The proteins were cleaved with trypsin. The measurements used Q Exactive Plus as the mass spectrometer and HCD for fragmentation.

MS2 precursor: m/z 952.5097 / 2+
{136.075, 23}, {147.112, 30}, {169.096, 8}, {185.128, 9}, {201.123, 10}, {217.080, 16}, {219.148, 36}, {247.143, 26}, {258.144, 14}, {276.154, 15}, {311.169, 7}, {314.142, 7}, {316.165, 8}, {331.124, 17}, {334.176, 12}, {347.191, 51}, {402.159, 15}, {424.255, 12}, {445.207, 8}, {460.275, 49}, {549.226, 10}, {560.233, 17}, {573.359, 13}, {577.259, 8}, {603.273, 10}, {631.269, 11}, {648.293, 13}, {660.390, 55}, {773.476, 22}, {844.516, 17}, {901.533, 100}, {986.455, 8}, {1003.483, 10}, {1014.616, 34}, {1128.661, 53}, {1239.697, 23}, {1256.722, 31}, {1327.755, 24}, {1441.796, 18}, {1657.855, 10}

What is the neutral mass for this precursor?
From (m/z − 1.00728) × 2 we get 1903.005 Da.

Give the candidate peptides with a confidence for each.
VFSENAQNLGAISIIAEK
Confidence: firm, 99%
Competing matches: none

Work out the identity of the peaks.
- y9, 901.533
- y6, 660.390
- y11, 1128.661
- y3, 347.191
- y4, 460.275
- a2, 219.148
- y10, 1014.616
- y12, 1256.722
- y1, 147.112
- b2, 247.143
- y13, 1327.755
- y12-NH3, 1239.697
- y7, 773.476
- y14, 1441.796
- b5-NH3, 560.233
- y8, 844.516
- int. SEN, 331.124
- int. SE, 217.080
- int. SENA, 402.159
- y2, 276.154
- y2-H2O, 258.144
- y5, 573.359
- b6, 648.293
- b3, 334.176
- b6-NH3, 631.269
- int. IS, 201.123
- b9, 1003.483
- int. AI, 185.128
- b4-H2O, 445.207
- b9-NH3, 986.455
- b3-H2O, 316.165
- b5, 577.259

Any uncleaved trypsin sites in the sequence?
Zero missed sites.

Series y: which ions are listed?
y1, y2, y3, y4, y5, y6, y7, y8, y9, y10, y11, y12, y13 and y14.

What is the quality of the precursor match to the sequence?
We calculate m/z 952.5098, so the error is -0.1 ppm.